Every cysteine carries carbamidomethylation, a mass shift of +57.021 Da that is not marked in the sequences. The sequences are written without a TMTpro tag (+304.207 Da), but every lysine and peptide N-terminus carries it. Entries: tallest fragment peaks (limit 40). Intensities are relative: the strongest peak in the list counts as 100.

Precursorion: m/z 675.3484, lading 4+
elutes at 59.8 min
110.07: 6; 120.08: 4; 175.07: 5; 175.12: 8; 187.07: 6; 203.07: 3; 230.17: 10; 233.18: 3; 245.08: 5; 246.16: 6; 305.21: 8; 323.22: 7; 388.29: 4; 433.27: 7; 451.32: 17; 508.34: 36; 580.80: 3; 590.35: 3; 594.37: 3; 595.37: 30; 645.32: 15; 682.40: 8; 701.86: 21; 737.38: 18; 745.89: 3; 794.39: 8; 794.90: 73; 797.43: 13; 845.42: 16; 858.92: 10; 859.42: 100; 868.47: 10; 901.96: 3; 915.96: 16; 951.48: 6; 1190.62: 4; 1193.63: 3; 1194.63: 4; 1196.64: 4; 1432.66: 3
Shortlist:
* QAQQERDELADEIAN(+0.98)SSGK (prob. 99%)
Backbone bonds with an ion: 13 of 18
Measured neutral mass: 2697.364 Da
Identified fragments: {"int. SS": 175.07, "int. AD": 187.07, "int. N(+0.98)S": 203.07, "int. DE": 245.08, "whole tag": 305.21, "b1+": 433.27, "y1+": 451.32, "y2+": 508.34, "b7++": 580.80, "y3+": 595.37, "b8++": 645.32, "y4+": 682.40, "b9++": 701.86, "b10++": 737.38, "b11++": 794.90, "y5+": 797.43, "b12++": 859.42, "y6+": 868.47, "b13++": 915.96, "b14++": 951.48}

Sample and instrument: The sample analysed here came from Homo sapiens. The peptides result from digestion with trypsin. The instrument was Orbitrap Exploris 480, and the fragmentation method was HCD.